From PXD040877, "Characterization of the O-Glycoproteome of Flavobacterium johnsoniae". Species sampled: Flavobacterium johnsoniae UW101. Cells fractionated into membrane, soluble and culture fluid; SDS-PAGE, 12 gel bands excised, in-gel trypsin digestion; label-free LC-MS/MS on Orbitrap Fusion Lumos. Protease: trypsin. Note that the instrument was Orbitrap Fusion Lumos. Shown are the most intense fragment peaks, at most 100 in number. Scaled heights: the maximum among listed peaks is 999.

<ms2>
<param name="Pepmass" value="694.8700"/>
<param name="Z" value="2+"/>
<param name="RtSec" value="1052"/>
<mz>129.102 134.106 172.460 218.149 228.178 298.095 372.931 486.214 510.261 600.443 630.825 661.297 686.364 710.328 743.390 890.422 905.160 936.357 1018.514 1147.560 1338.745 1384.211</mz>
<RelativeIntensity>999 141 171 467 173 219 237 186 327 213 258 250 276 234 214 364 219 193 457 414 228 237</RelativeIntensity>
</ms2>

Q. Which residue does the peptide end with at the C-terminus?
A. Lysine (K)

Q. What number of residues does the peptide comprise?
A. 12 residues in total.

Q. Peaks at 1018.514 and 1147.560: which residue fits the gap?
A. The interval measures 129.046 and matches glutamate (E), residue mass 129.043.

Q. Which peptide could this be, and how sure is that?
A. KIEKEDNQSVAK, firm, 99%

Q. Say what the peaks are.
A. y2 +AK at 218.149 | y8 at 890.422 | y9 +K at 1018.514 | y10 +E at 1147.560 | y11(2+) +I at 630.825 | b6 at 743.390 | y1-H2O at 129.102 | prec-NH3(2+) at 686.364

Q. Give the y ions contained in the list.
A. y2, y8, y9, y10 and y11.

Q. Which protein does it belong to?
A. GCN5-related N-acetyltransferase (Fjoh_5056, A5F9R4), residues 8 to 19.

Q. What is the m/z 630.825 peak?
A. m/z 630.825 is identified as y11(2+), representing the last 11 residues (IEKEDNQSVAK), charge 2+.